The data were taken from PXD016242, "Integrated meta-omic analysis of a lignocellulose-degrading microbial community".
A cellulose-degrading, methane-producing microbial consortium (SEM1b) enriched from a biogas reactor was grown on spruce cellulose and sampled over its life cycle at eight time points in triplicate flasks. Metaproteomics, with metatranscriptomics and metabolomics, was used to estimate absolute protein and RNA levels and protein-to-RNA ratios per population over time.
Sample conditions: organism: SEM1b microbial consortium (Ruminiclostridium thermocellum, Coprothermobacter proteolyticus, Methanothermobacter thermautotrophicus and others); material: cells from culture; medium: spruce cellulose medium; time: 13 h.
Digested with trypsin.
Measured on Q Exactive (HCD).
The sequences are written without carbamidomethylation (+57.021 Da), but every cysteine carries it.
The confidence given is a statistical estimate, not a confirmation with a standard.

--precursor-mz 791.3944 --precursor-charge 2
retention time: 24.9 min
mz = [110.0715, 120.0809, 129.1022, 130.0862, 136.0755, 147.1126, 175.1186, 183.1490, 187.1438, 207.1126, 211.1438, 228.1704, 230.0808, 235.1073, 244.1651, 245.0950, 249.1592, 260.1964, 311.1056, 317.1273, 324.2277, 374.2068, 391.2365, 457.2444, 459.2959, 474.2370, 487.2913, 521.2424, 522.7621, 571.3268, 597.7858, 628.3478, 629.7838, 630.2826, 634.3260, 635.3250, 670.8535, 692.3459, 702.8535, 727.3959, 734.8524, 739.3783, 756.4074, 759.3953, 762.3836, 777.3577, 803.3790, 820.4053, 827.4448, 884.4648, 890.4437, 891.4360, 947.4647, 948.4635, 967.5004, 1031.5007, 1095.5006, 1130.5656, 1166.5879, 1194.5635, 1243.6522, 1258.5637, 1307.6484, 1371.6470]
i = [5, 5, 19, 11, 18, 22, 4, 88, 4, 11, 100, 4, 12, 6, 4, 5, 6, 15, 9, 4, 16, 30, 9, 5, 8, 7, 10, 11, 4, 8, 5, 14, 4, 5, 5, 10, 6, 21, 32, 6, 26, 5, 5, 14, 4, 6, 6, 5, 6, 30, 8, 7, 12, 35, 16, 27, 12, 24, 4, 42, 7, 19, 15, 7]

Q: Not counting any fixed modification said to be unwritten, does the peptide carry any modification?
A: Yes, it has oxidation on M5 and oxidation on M11.

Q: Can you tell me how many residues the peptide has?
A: Residue count: 14.

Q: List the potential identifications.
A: IPIYM[Oxidation]GAQGPM[Oxidation]MLK, 95%

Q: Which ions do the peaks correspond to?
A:
| m/z | ion |
|---|---|
| 129.1022 | y(1)-H2O |
| 130.0862 | y(1)-NH3 |
| 136.0755 | imm(Y) |
| 147.1126 | y(1) |
| 183.1490 | a(2) |
| 211.1438 | b(2) |
| 245.0950 | int PM[Oxidation] |
| 260.1964 | y(2) |
| 311.1056 | int YM[Oxidation] |
| 324.2277 | b(3) |
| 374.2068 | y(3)-NH3 |
| 391.2365 | y(3) |
| 459.2959 | a(4) |
| 487.2913 | b(4) |
| 521.2424 | y(4)-NH3 |
| 571.3268 | y(5)-CH4SO |
| 597.7858 | y(11)-CH4SO^2+ |
| 628.3478 | y(6)-CH4SO |
| 629.7838 | y(11)^2+ |
| 630.2826 | y(11)^2+ isotope |
| 634.3260 | b(5) |
| 635.3250 | y(5) |
| 692.3459 | y(6) |
| 702.8535 | y(13)-CH4SO^2+ |
| 734.8524 | y(13)^2+ |
| 756.4074 | y(7)-CH4SO |
| 759.3953 | p-CH4SO^2+ |
| 762.3836 | b(7) |
| 803.3790 | y(7)-NH3 |
| 820.4053 | y(7) |
| 827.4448 | y(8)-CH4SO |
| 884.4648 | y(9)-CH4SO |
| 890.4437 | b(8) |
| 891.4360 | y(8) |
| 947.4647 | b(9) |
| 948.4635 | y(9) |
| 1031.5007 | y(10)-CH4SO |
| 1095.5006 | y(10) |
| 1194.5635 | y(11)-CH4SO |
| 1258.5637 | y(11) |
| 1307.6484 | y(12)-CH4SO |
| 1371.6470 | y(12) |

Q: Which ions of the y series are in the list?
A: y1, y2, y3, y5, y6, y7, y8, y9, y10, y11, y12 and y13.

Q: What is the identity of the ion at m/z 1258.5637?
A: For m/z 1258.5637, the assignment is y(11): the last 11 residues (YMGAQGPMMLK), charge 1+.

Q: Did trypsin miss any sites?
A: There are none.